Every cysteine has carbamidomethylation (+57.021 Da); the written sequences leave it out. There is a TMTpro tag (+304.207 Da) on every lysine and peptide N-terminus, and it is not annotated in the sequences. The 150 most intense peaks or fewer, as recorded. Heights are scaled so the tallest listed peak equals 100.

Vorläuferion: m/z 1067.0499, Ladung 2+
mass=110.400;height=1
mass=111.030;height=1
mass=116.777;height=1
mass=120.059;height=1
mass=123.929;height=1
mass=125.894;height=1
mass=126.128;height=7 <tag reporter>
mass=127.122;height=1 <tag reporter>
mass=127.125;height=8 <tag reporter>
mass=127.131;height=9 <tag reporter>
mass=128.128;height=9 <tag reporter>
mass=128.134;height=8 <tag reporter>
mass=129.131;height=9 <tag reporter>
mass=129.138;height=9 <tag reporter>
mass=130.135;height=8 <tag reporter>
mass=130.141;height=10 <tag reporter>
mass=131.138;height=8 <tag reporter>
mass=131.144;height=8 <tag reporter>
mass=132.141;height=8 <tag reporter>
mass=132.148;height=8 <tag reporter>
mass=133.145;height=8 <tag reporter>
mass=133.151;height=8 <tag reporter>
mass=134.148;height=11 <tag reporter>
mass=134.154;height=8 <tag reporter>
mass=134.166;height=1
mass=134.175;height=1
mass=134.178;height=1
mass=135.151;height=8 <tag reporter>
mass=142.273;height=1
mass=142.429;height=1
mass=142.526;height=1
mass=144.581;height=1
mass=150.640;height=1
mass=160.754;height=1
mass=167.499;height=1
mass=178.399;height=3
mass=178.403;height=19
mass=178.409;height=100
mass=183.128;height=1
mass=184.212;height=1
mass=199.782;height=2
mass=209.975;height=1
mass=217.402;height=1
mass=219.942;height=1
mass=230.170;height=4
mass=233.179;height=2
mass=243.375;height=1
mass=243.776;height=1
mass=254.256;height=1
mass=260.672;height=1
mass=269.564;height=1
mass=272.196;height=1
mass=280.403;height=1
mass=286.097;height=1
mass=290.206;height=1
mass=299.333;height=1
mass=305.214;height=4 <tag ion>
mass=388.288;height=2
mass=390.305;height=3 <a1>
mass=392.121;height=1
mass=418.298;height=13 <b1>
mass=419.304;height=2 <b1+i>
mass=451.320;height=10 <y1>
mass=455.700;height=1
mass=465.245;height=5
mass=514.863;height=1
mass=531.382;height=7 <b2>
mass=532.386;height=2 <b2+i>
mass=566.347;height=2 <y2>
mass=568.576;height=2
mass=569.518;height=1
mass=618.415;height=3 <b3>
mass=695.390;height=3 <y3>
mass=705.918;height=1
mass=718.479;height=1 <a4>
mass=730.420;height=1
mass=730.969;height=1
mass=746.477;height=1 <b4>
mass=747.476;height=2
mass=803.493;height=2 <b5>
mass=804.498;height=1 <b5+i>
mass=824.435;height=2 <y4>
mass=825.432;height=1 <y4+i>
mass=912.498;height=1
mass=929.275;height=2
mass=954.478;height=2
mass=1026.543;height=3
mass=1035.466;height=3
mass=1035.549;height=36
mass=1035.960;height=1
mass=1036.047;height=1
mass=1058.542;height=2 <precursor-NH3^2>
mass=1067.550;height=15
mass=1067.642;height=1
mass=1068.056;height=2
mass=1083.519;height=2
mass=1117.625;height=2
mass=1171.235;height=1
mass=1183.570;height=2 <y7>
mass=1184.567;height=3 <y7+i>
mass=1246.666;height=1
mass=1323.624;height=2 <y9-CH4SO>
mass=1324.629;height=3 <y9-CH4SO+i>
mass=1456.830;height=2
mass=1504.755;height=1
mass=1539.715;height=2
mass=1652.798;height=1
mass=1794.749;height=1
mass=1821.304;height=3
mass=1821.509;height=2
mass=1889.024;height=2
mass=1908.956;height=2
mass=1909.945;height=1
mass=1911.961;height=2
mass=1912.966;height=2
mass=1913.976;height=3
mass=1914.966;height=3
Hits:
1. LLSQGM(+15.99)TEEEEDK, probability 99%
Modifications: oxidation on M6; Calculated mass: 2132.0804 Da; Mass error: +2.3 ppm; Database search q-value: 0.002; Species: Homo sapiens; Neutral mass: 2132.085 Da

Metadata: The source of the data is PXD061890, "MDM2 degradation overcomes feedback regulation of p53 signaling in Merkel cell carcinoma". The sample originates from Homo sapiens. Digested with trypsin. Spectra were recorded on Orbitrap Fusion Lumos using HCD fragmentation.